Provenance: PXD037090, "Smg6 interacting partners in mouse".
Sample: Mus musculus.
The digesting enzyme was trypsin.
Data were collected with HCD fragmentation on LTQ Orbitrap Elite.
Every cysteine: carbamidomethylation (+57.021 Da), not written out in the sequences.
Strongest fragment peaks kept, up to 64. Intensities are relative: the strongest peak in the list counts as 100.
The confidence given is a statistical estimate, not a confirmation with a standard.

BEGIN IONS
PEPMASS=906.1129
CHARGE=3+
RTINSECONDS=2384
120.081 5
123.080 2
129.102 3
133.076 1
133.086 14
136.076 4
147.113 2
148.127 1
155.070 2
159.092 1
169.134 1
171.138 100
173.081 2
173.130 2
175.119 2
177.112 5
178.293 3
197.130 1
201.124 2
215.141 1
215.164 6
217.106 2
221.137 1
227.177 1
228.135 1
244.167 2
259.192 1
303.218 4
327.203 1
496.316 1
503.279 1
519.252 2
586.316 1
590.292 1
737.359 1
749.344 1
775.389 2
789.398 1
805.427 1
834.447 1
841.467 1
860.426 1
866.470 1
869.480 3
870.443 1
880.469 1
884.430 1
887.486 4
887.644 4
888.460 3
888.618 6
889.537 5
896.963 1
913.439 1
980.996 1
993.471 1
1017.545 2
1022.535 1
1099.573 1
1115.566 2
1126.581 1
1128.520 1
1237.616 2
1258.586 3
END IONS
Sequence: SPVLVVEMSQTSSIGSTEFFASQER
Conf.: fairly confident, 90%
Molecular formula: C117H186N30O42S | Calculated monoisotopic mass: 2715.3062 Da | Order not shown by the fragments: S1-V5, V6-I14, G15-E18, S22-E24
Peak assignments: 175.119 (y1+), 519.252 (y4+), 590.292 (y5+), 737.359 (y6+), 884.430 (y7+), 1258.586 (y11+), 496.316 (b5+), 120.081 (immonium F)